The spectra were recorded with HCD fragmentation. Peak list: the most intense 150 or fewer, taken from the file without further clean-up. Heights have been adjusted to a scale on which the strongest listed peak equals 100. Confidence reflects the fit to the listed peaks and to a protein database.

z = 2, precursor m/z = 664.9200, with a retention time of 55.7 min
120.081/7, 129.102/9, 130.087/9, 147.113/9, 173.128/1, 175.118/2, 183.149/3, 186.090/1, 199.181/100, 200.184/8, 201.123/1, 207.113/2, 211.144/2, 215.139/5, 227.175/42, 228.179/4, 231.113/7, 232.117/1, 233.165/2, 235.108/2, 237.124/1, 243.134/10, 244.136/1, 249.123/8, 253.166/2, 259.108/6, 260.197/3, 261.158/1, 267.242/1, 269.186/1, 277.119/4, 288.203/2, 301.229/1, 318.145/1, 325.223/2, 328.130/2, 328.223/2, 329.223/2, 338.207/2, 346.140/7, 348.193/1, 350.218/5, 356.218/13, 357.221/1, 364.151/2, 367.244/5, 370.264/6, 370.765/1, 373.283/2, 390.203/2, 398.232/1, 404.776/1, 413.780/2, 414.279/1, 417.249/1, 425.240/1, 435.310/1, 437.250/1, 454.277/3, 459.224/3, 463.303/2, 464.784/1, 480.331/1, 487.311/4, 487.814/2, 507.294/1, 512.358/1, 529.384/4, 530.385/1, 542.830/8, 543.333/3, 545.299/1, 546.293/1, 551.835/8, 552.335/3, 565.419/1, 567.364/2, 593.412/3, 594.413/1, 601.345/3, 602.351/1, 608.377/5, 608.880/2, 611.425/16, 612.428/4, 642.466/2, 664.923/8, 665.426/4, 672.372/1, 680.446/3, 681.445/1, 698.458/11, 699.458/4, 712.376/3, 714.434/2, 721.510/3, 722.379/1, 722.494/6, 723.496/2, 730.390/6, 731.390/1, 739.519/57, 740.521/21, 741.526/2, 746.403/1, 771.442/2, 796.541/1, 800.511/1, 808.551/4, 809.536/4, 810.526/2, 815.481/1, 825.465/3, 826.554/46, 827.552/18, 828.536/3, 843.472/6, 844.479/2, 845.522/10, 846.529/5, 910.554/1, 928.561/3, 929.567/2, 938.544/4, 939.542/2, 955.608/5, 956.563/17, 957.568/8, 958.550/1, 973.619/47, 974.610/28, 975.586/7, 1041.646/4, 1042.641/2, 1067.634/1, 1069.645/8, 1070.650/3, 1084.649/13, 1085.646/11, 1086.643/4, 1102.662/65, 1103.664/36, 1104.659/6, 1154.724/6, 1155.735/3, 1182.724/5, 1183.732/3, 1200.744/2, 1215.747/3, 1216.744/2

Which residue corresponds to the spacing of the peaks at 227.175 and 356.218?
A difference of 129.043 is observed; it matches glutamate (E), residue mass 129.043.

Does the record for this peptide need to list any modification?
No reportable modification.

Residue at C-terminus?
Arginine, R.

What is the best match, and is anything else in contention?
LLEFSPLKLIR 0.99

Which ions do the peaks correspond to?
120.081 immonium F
175.118 y(1)
183.149 internal-PL-CO
199.181 a(2)
200.184 a(2) iso1
207.113 internal-FS-CO
211.144 internal-PL
215.139 internal-LE-CO
227.175 b(2)
228.179 b(2) iso1
235.108 internal-FS
243.134 internal-LE
244.136 internal-LE iso1
249.123 internal-EF-CO
259.108 internal-EF-H2O
277.119 internal-EF
288.203 y(2)
328.223 a(3)
338.207 b(3)-H2O
346.140 internal-EFS-H2O
356.218 b(3)
357.221 b(3) iso1
364.151 internal-EFS
370.264 y(6)++
370.765 y(6)++ iso1
390.203 internal-LEF
404.776 y(7)-H2O++
413.780 y(7)++
414.279 y(7)++ iso1
464.784 b(8)++
487.311 y(8)++
487.814 y(8)++ iso1
512.358 y(4)-NH3
529.384 y(4)
530.385 y(4) iso1
542.830 y(9)-H2O++
543.333 y(9)-H2O++ iso1
551.835 y(9)++
552.335 y(9)++ iso1
608.377 y(10)++
608.880 y(10)++ iso1
642.466 y(5)
664.923 p++
665.426 p++ iso1
722.494 y(6)-NH3
723.496 y(6)-NH3 iso1
739.519 y(6)
740.521 y(6) iso1
741.526 y(6) iso2
826.554 y(7)
827.552 y(7) iso1
955.608 y(8)-H2O
973.619 y(8)
1084.649 y(9)-H2O
1085.646 y(9)-H2O iso1
1086.643 y(9)-H2O iso2
1102.662 y(9)
1103.664 y(9) iso1
1104.659 y(9) iso2
1154.724 b(10)
1155.735 b(10) iso1
1215.747 y(10)
1216.744 y(10) iso1

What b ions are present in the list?
b2, b3, b8 and b10.

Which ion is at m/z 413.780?
m/z 413.780 is assigned as y(7)++, that is, the last 7 residues (SPLKLIR), charge 2+.

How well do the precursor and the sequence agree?
Computed m/z 664.9187, giving +2.0 ppm error.